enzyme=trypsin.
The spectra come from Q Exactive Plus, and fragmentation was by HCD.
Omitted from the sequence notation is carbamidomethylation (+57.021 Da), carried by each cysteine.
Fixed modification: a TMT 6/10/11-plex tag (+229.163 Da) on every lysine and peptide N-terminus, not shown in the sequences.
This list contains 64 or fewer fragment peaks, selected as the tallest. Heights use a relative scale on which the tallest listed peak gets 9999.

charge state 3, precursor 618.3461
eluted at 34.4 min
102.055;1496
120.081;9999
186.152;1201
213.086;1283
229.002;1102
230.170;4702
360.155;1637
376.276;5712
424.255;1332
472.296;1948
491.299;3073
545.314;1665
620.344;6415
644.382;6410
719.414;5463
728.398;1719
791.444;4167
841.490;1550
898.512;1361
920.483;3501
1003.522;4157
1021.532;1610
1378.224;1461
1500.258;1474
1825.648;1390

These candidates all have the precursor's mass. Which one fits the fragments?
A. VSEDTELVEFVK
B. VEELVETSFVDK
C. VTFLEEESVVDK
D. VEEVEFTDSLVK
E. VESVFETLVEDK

Option E. b and y ion matches: 3 for A, 2 for B, 2 for C, 1 for D and 9 for E.

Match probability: 0.99
Fragment ions: 102.055 -> immonium E | 120.081 -> immonium F | 230.170 -> cleaved tag | 376.276 -> y_1 | 491.299 -> y_2 | 545.314 -> b_3 | 620.344 -> y_3 | 644.382 -> b_4 | 719.414 -> y_4 | 791.444 -> b_5 | 920.483 -> b_6 | 1003.522 -> b_7-H2O | 1021.532 -> b_7